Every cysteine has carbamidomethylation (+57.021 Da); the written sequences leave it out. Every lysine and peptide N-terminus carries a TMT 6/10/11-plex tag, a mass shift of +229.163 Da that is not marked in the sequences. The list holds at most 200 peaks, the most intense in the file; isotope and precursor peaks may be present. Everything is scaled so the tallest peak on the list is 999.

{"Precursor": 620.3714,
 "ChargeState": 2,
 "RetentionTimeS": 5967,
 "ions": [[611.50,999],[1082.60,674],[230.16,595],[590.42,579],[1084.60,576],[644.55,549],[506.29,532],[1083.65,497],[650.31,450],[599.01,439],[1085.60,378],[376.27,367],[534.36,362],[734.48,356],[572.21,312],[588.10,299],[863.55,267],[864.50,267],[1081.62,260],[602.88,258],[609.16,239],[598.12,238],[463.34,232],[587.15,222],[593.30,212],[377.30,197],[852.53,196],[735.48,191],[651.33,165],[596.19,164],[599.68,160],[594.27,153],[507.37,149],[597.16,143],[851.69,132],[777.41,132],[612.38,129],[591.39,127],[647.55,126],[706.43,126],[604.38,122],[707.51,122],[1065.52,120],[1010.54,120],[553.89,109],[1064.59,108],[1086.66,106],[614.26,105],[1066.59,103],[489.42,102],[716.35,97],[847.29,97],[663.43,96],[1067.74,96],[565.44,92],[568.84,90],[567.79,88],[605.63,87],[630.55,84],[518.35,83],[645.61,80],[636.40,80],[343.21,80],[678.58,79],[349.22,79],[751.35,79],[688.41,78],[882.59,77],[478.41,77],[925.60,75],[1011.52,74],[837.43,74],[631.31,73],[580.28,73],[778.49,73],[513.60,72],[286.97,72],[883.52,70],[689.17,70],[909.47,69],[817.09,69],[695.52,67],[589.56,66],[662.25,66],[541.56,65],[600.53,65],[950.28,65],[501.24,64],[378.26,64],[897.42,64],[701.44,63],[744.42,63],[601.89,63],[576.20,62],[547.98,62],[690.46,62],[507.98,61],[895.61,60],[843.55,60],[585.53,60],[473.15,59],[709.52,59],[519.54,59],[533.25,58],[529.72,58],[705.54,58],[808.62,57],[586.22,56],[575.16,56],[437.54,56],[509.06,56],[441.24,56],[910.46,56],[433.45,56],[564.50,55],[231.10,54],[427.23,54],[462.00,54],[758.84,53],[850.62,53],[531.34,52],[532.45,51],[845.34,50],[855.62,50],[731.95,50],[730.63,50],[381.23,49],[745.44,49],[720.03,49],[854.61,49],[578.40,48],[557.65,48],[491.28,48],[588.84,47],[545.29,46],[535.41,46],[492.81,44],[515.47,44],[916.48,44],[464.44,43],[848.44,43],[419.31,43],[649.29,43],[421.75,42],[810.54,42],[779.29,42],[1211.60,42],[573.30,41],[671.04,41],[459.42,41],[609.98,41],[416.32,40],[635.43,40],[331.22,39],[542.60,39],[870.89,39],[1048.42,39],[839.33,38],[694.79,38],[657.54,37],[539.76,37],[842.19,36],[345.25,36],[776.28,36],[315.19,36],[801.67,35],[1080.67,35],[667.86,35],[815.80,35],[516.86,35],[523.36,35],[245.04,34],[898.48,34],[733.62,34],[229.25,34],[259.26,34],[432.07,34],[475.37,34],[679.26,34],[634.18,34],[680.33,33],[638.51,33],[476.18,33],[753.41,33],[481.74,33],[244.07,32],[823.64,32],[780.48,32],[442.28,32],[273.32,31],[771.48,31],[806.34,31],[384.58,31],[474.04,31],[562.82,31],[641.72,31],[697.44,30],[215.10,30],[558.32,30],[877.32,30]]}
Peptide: FESIASK
Conf.: secure
Calculated mass: 1238.7276 Da
Mass error: +0.5 ppm
Matched intensity: 23%
Protein: Histone-lysine N-methyltransferase SETD2 (SETD2, Q9BYW2)
Taxon: Homo sapiens
Stretches of unproven order: none
Peak identities: 349.22 a1 | 376.27 y1 | 377.30 b1 | 378.26 b1 iso1 | 463.34 y2 | 464.44 y2 iso1 | 506.29 b2 | 507.37 b2 iso1 | 534.36 y3 | 535.41 y3 iso1 | 565.44 a3 | 593.30 b3 | 611.50 precursor-H2O²⁺ | 647.55 y4 | 688.41 b4-H2O | 706.43 b4 | 734.48 y5 | 735.48 y5 iso1 | 777.41 b5 | 778.49 b5 iso1 | 863.55 y6 | 864.50 b6

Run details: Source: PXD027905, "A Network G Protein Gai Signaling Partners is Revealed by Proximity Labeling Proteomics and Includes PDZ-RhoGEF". The sample was sourced from Homo sapiens. Proteins were proteolysed with trypsin. Recorded with CID fragmentation (instrument: Orbitrap Fusion). Fragment m/z values are accurate only to about 0.5.